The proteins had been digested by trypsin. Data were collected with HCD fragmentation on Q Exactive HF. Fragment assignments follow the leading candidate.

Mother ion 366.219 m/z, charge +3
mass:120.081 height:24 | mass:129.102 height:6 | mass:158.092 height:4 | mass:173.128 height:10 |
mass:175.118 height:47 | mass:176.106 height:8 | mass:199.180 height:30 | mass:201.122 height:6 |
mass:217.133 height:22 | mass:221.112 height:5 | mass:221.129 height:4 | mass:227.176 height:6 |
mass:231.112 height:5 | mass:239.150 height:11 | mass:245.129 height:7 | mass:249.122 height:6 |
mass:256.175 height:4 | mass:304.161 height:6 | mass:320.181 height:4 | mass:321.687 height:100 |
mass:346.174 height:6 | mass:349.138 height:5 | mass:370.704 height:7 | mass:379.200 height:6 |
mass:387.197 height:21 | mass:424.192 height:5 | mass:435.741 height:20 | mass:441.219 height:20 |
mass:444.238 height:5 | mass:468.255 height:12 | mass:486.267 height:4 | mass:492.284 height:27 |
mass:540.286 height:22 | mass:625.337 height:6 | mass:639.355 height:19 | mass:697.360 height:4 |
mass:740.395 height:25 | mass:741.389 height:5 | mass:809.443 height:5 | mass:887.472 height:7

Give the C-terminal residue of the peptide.
Arginine (R)

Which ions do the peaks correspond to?
| m/z | ion |
|---|---|
| 175.12 | y1 +R |
| 387.20 | y3 +PD |
| 321.69 | y5²⁺ +VR |
| 379.20 | y6²⁺ +D |
| 435.74 | y7²⁺ +L |
| 492.28 | y8²⁺ +L |
| 227.18 | b2 +IL |
| 158.09 | y1-NH3 |
| 625.34 | y5-NH3 |
| 199.18 | a2 |
| 256.18 | VR internal |
| 468.26 | DVRP internal |

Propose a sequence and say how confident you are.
{"ILLDVRPDR": "99%"}
Another precursor seems to contribute: LPFTVVHER/3 at m/z 366.54, with y2 304.16, y3 441.22, y4 540.29, y5 639.36, y7 887.47